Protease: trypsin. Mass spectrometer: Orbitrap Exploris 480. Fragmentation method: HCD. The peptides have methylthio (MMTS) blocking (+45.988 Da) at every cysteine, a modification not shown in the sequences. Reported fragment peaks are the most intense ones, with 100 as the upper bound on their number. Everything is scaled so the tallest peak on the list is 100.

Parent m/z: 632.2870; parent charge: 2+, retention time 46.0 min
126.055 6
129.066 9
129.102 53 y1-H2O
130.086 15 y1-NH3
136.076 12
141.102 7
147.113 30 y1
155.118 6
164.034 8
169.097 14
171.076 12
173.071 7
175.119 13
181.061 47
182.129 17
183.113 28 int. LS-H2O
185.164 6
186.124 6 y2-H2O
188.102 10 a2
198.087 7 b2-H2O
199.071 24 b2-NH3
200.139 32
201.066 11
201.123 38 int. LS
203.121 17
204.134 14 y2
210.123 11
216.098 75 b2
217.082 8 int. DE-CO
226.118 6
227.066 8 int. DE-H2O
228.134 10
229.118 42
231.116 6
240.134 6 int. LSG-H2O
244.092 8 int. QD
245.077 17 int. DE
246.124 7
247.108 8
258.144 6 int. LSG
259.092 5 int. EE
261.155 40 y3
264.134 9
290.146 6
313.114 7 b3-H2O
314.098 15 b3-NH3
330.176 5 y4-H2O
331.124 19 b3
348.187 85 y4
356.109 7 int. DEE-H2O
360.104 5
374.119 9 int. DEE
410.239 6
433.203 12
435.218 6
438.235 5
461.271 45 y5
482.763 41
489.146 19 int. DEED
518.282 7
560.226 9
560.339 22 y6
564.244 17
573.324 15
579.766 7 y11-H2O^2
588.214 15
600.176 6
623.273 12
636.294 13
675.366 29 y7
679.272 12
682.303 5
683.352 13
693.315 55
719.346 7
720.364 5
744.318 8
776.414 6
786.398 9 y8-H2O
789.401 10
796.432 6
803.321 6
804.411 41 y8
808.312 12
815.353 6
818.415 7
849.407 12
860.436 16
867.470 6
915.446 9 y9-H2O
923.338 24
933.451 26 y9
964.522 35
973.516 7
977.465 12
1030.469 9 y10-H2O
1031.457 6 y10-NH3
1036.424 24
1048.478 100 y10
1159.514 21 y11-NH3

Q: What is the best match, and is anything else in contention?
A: {"SQDEEDVLSGGK": "99%"}

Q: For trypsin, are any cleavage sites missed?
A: No.

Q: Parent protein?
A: Uncharacterized protein (Mp_6g00580, A0AAF6BM42), residues 421 to 432; number of other genes with the same peptide: 1.